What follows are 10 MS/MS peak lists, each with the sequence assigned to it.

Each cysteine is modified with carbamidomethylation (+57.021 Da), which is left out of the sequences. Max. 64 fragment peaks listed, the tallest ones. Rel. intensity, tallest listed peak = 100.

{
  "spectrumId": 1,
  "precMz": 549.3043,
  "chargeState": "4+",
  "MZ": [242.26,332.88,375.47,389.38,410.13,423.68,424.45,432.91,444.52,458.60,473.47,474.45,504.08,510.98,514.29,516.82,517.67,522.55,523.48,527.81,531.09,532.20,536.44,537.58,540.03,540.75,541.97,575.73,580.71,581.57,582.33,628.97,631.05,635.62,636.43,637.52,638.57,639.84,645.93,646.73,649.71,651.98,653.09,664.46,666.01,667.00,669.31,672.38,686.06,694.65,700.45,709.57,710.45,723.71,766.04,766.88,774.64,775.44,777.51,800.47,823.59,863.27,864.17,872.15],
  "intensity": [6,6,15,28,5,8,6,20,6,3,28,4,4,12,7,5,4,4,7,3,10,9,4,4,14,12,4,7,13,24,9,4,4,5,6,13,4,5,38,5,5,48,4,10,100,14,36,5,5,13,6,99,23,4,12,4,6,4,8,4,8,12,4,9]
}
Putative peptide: IKPLPDLSGLDEEKLAEQAK
Assignment confidence: 0.99
Next best: n/a
Precursor error: -0.5 ppm; Share of listed intensity explained: 53%
What each peak is: {"b_2": 242.26, "b_7++": 389.38, "b_8++": 432.91, "y_13+++": 473.47, "y_14+++": 510.98, "y_10++": 580.71, "y_11++": 637.52, "b_12++": 639.84, "y_18+++": 651.98, "b_6": 664.46, "y_12++": 666.01, "y_19+++": 694.65, "y_13++": 709.57, "y_14++": 766.04, "b_7": 777.51, "y_15++": 823.59, "y_16++": 872.15}

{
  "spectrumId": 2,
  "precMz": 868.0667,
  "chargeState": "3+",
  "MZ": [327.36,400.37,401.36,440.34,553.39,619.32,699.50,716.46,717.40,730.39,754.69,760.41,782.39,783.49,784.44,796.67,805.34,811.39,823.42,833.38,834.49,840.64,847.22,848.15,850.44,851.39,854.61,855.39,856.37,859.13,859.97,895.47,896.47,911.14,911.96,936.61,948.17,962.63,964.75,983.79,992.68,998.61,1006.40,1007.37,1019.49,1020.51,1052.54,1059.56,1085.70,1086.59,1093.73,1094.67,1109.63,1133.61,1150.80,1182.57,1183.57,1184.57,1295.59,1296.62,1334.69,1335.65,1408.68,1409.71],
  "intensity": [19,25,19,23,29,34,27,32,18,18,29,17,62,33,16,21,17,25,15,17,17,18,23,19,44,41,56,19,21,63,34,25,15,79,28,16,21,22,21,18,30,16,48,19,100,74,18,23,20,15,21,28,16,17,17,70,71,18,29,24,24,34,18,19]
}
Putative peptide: EACYLATNLCQYGYIYPIDFK
Assignment confidence: 0.90
Next best: n/a
Precursor error: -5.3 ppm; Share of listed intensity explained: 30%
What each peak is: {"y_5": 619.32, "y_6": 782.39, "y_6 13C": 783.49, "y_13++": 840.64, "b_14++": 854.61, "y_7": 895.47, "y_7 13C": 896.47, "b_15++": 911.14, "y_15++": 948.17, "y_16++ or b_16-H2O++": 983.79, "b_16++": 992.68, "b_9-NH3": 1019.49, "b_9-NH3 13C": 1020.51}

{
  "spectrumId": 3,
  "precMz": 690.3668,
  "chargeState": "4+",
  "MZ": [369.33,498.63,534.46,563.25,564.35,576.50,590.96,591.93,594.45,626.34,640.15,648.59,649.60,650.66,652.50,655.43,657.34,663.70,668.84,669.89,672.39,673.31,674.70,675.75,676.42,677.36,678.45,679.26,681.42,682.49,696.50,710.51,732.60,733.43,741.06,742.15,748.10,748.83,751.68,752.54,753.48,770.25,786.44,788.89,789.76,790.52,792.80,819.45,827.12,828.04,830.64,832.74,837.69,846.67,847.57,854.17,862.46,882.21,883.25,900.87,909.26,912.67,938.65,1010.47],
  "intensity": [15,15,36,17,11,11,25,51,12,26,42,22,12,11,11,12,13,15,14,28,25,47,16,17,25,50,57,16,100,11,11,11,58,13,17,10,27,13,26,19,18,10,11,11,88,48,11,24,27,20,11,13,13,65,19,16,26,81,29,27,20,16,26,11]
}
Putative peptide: LREQDQILAIDGQPLDISHQEAIR
Assignment confidence: 0.99
Next best: n/a
Precursor error: -1.0 ppm; Share of listed intensity explained: 29%
What each peak is: {"b_9++": 534.46, "b_10++": 590.96, "y_11++": 640.15, "b_11++": 648.59, "y_13++": 732.60, "b_13++": 741.06, "b_6": 770.25, "b_14++ or y_14++": 789.76, "y_15++": 846.67, "y_16++": 882.21, "y_17++": 938.65}

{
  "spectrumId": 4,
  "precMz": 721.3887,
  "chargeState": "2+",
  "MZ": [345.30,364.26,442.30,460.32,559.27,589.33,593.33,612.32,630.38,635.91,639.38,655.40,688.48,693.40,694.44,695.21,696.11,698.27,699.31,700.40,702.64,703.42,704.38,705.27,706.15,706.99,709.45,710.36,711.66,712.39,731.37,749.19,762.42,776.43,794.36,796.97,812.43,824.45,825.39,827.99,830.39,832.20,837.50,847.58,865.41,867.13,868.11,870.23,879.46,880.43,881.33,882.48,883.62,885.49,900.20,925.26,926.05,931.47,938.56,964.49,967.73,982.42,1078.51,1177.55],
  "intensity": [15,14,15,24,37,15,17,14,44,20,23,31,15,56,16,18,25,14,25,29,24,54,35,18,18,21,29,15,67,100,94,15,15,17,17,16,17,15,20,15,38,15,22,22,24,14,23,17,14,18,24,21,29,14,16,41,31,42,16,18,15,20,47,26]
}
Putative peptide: TYVFTVTAVDGLR
Assignment confidence: 0.99
Next best: n/a
Precursor error: +1.1 ppm; Share of listed intensity explained: 41%
What each peak is: {"y_3": 345.30, "b_3": 364.26, "y_4": 460.32, "y_5": 559.27, "y_11++": 589.33, "b_5": 612.32, "y_6": 630.38, "b_6-H2O": 693.40, "b_6-H2O 13C": 694.44, "precursor-H2O++": 712.39, "y_7": 731.37, "b_7-H2O": 794.36, "b_7 or y_8-H2O": 812.43, "y_8": 830.39, "b_8-H2O": 865.41, "y_9": 931.47, "b_9-H2O": 964.49, "b_9": 982.42, "y_10": 1078.51, "y_11": 1177.55}

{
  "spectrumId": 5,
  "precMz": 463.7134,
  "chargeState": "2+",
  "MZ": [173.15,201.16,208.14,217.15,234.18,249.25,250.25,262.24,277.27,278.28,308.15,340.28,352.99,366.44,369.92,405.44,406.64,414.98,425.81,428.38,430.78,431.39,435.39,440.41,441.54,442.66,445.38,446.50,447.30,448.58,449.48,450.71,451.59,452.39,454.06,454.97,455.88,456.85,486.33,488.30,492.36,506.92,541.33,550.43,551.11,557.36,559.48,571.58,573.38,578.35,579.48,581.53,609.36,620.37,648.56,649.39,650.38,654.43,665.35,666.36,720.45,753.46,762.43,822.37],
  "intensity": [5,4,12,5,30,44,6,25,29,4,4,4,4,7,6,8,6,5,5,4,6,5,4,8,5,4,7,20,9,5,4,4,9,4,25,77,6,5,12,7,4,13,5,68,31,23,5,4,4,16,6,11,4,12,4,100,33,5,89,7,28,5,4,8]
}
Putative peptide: NFSMWNK
Assignment confidence: 0.98
Next best: n/a
Precursor error: +0.7 ppm; Share of listed intensity explained: 27%
What each peak is: {"a_2": 234.18, "b_2": 262.24, "precursor-H2O++": 454.97, "y_4": 578.35, "y_4 13C": 579.48, "y_5": 665.35, "b_6-H2O": 762.43}

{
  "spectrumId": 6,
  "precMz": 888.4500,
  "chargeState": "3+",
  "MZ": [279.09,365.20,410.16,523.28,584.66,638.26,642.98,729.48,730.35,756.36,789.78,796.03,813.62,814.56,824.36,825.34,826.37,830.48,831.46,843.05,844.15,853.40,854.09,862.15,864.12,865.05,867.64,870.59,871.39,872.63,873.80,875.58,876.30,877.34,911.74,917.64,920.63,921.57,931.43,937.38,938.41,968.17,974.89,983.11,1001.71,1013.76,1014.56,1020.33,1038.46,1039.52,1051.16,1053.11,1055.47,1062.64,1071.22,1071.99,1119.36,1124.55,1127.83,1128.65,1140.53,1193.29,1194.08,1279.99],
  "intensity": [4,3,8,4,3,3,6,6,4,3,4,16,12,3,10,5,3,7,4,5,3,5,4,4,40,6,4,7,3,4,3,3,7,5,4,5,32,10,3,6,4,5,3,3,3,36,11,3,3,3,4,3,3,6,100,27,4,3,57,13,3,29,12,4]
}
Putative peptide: DYMIDWITNQVVQNITPDLEKK
Assignment confidence: 0.99
Next best: n/a
Precursor error: -1.2 ppm; Share of listed intensity explained: 68%
What each peak is: {"b_2": 279.09, "y_6++": 365.20, "b_3": 410.16, "b_4": 523.28, "b_5": 638.26, "y_11++": 642.98, "y_6": 729.48, "y_6 13C": 730.35, "y_13++": 756.36, "y_20+++": 796.03, "y_14++": 813.62, "b_6": 824.36, "b_6 13C": 825.34, "y_7": 830.48, "y_7 13C": 831.46, "y_15++": 864.12, "b_15++": 917.64, "y_16++": 920.63, "b_7": 937.38, "b_7 13C": 938.41, "b_16++": 968.17, "y_17++": 1013.76, "b_8": 1038.46, "y_18++": 1071.22, "a_9": 1124.55, "y_19++": 1127.83, "y_20++": 1193.29}

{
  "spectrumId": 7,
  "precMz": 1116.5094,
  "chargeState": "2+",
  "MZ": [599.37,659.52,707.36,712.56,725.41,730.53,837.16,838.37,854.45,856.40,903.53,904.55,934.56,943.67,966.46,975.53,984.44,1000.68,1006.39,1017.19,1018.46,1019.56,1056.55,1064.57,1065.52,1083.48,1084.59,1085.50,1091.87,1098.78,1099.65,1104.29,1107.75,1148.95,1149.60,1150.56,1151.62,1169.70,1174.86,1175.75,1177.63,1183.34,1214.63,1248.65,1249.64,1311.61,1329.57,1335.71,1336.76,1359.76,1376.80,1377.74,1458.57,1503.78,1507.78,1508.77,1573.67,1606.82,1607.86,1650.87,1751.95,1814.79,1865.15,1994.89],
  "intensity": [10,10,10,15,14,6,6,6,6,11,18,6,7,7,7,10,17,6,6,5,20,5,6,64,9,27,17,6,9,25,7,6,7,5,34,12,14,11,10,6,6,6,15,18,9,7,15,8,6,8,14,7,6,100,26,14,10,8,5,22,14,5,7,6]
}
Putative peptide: HTEEEVMQVMDEDLQALSK
Assignment confidence: 0.99
Next best: n/a
Precursor error: -1.9 ppm; Share of listed intensity explained: 47%
What each peak is: {"y_6": 659.52, "b_6-H2O": 707.36, "b_6": 725.41, "b_7": 856.40, "y_8": 903.53, "y_8 13C": 904.55, "b_8-H2O": 966.46, "b_8": 984.44, "y_9-H2O": 1000.68, "y_9": 1018.46, "y_9 13C": 1019.56, "b_9": 1083.48, "b_9 13C": 1084.59, "precursor-H2O++": 1107.75, "y_10": 1149.60, "y_10 13C": 1150.56, "b_10": 1214.63, "y_11": 1248.65, "y_11 13C": 1249.64, "b_11-H2O": 1311.61, "b_11": 1329.57, "y_12-NH3": 1359.76, "y_12": 1376.80, "y_12 13C": 1377.74, "b_12": 1458.57, "y_13": 1507.78, "y_13 13C": 1508.77, "b_13": 1573.67, "y_14": 1606.82, "y_14 13C": 1607.86, "b_15": 1814.79}

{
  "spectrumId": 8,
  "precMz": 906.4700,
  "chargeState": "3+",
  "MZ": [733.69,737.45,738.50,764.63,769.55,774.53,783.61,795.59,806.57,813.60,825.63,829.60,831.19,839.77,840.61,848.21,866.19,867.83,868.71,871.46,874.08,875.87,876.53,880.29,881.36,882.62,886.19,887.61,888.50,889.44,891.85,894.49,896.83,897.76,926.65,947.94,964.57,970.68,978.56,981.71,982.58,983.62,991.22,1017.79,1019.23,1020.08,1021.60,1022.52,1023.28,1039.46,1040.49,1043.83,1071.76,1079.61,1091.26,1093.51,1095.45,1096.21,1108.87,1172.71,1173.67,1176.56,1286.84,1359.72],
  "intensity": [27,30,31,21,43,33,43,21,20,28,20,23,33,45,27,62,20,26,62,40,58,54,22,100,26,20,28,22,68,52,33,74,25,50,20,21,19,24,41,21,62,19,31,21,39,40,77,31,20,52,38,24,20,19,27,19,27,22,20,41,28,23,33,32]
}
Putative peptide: TLGTAACPPYHLAIVIGGTSAEYNLK
Assignment confidence: 0.90
Next best: n/a
Precursor error: -0.5 ppm; Share of listed intensity explained: 20%
What each peak is: {"y_6": 737.45, "b_15++": 783.61, "b_17++": 868.71, "b_18++": 896.83, "y_9-H2O or y_18-H2O++": 964.57, "y_9": 982.58, "y_9 13C": 983.62, "b_20++": 991.22, "y_10": 1039.46, "y_10 13C": 1040.49, "b_22++": 1091.26, "b_23++": 1172.71}

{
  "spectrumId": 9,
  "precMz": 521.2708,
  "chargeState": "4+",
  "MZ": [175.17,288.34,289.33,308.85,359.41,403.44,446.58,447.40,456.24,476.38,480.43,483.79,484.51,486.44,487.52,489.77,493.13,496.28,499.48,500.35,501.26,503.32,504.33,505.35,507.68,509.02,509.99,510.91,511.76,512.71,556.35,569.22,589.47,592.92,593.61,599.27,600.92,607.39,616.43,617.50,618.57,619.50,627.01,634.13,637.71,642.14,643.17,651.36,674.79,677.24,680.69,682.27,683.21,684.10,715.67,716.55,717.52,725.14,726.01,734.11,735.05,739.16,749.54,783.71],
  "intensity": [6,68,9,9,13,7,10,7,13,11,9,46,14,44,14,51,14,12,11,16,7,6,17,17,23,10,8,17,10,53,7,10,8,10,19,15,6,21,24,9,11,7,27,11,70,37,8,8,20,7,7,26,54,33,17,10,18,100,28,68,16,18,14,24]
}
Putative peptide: FKNLDGDNKGYITVNDLR
Assignment confidence: 0.99
Next best: n/a
Precursor error: -0.0 ppm; Share of listed intensity explained: 38%
What each peak is: {"y_1": 175.17, "y_2": 288.34, "y_6++": 359.41, "y_3": 403.44, "b_13+++": 489.77, "y_4-NH3": 500.35, "y_4-NH3 13C": 501.26, "b_4": 503.32, "y_5": 616.43, "y_5 13C": 617.50, "b_11++": 627.01, "b_12++": 683.21, "y_6": 717.52, "b_13-H2O++": 725.14, "b_13++": 734.11, "b_14++": 783.71}

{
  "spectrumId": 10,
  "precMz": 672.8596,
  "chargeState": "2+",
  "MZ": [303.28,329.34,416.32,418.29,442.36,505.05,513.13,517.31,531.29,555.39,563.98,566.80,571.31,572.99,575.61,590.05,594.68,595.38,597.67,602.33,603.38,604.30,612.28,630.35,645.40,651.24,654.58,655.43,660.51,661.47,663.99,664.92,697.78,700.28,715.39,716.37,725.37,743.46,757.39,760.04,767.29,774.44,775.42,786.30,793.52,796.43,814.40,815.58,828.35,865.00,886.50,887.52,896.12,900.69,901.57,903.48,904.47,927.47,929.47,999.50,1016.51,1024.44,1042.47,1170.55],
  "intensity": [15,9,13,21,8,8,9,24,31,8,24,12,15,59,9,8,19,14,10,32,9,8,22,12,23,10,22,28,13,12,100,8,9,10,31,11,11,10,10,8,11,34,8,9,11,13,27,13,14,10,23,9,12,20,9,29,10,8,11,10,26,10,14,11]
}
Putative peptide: SLQLEEQTLQR
Assignment confidence: 0.99
Next best: n/a
Precursor error: +0.1 ppm; Share of listed intensity explained: 42%
What each peak is: {"y_2": 303.28, "b_3": 329.34, "y_3": 416.32, "b_4": 442.36, "y_4": 517.31, "b_5": 571.31, "y_9++": 572.99, "y_5": 645.40, "precursor-H2O++": 663.99, "b_6": 700.28, "y_6-NH3": 757.39, "y_6": 774.44, "y_6 13C": 775.42, "b_7": 828.35, "y_7": 903.48, "y_7 13C": 904.47, "b_8": 929.47, "y_8-NH3": 999.50, "y_8": 1016.51, "b_9": 1042.47, "b_10": 1170.55}

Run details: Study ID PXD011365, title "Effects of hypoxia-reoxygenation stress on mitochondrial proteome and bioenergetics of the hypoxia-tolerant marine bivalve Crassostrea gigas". The sample was prepared from Magallana gigas. Proteolysis was carried out with trypsin. Fragment m/z values are accurate only to about 0.5.